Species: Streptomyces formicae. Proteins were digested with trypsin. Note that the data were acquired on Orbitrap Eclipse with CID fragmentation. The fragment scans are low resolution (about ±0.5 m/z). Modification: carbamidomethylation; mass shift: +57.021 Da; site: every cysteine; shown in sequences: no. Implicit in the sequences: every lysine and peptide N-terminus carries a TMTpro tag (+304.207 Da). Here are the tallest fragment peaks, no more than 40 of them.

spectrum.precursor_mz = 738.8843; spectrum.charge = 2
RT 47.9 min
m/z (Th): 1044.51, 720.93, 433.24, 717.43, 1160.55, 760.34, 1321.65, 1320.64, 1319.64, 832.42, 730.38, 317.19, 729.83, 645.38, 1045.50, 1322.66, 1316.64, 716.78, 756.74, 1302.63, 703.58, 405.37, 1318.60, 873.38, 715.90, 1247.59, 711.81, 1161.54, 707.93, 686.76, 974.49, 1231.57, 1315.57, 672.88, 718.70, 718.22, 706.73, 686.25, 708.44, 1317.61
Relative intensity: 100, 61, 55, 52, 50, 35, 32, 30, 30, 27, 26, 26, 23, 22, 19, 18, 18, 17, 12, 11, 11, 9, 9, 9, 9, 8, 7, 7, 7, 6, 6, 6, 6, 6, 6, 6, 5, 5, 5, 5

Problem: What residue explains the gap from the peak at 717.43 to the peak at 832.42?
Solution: Between the peaks lies a gap of 114.99, matching aspartate (D), for which the residue mass is 115.03.

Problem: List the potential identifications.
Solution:
* QPDDLTADAAR | 99%

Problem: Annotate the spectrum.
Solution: 317.19 = y3+, 405.37 = a1+, 433.24 = b1+, 645.38 = b3+, 717.43 = y7+, 729.83 = prec-H2O++, 760.34 = b4+, 832.42 = y8+, 873.38 = b5+, 974.49 = b6+, 1044.51 = y10+, 1160.55 = b8+, 1161.54 = b8+ iso1, 1231.57 = b9+, 1302.63 = b10+

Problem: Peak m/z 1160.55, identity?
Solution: The m/z 1160.55 peak is b8+, meaning the first 8 residues (QPDDLTAD), charge 1+.

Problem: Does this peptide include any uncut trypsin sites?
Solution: None present.

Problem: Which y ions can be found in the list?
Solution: y3, y7, y8 and y10.

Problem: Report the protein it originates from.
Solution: glycerol-3-phosphate dehydrogenase (KY5_4861, A0A291QDU9), residues 549 to 559; the same sequence is also encoded elsewhere (other genes: 1).